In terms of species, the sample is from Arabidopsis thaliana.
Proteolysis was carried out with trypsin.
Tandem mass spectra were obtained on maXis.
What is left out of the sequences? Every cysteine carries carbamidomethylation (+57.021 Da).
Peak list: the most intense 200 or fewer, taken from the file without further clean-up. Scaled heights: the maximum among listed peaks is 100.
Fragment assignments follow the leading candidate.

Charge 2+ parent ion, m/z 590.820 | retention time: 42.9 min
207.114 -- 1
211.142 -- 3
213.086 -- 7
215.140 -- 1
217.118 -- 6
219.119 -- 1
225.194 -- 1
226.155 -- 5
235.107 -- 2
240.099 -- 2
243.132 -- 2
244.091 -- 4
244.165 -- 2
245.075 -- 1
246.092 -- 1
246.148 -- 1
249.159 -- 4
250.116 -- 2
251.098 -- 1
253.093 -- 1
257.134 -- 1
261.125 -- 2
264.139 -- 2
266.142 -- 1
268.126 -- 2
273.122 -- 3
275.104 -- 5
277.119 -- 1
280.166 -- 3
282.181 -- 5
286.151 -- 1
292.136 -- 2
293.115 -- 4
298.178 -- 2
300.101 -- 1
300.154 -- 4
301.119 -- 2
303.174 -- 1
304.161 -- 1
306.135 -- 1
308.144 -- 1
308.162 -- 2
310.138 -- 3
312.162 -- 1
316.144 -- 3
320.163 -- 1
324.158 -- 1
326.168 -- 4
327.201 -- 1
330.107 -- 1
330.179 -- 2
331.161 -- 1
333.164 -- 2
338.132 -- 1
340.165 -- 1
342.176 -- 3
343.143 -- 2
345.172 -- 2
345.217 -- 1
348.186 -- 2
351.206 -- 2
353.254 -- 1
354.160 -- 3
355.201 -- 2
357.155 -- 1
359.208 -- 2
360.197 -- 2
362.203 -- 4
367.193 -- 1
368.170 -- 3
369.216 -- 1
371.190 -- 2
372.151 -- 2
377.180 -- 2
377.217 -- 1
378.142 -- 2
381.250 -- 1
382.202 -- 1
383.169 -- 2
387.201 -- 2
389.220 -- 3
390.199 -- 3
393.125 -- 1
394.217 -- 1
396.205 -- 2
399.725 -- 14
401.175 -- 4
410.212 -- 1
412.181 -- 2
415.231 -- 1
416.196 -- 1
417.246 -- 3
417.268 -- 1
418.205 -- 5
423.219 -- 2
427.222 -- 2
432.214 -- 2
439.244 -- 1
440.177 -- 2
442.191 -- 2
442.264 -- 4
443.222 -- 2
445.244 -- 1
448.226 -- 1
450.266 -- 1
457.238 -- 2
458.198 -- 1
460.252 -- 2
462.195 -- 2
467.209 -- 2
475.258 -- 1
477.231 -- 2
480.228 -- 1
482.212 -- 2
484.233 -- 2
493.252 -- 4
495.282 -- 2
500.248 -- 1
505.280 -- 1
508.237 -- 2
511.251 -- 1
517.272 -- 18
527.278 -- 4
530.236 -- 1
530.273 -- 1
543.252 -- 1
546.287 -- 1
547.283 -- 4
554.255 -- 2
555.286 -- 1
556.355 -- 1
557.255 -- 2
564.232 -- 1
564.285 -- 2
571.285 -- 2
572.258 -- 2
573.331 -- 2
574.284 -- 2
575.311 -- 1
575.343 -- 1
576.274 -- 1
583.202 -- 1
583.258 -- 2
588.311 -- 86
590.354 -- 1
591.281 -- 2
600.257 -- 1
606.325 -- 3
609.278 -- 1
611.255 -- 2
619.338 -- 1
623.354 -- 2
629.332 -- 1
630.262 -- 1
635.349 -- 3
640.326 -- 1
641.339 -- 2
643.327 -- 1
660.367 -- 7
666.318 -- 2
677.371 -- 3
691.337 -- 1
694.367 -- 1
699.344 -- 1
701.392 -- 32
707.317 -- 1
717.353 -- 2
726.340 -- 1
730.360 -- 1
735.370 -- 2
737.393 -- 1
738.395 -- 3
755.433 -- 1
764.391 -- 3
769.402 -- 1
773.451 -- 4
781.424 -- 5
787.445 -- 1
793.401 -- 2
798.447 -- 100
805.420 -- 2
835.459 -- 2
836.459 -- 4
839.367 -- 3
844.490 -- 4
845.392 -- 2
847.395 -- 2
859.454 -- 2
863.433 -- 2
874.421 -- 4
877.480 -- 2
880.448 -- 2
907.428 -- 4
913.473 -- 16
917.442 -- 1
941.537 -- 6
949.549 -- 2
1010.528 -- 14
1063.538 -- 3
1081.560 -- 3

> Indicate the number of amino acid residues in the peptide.
It contains 11 residues.

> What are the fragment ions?
y2 = 304.161, y3 = 418.205, y4 = 517.272, y5 = 588.311, y6 = 701.392, y7 = 798.447, y7^2+ = 399.725, y8 = 913.473, y8^2+ = 457.238, y9 = 1010.528, b9 = 877.480, y2-H2O = 286.151, y3-NH3 = 401.175, y4-NH3 = 500.248, y5-NH3 = 571.285, y7-NH3 = 781.424, internal-LP = 211.142, internal-PD = 213.086, internal-NE = 244.091, internal-PLA = 282.181, internal-PDP = 310.138, internal-PLAV = 381.250

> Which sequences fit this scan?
{"GLPDPLAVNER": "very strong, 99%"}

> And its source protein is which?
Putative transcription elongation factor SPT5 homolog 1 (At4g08350, Q9STN3), residues 462 to 472.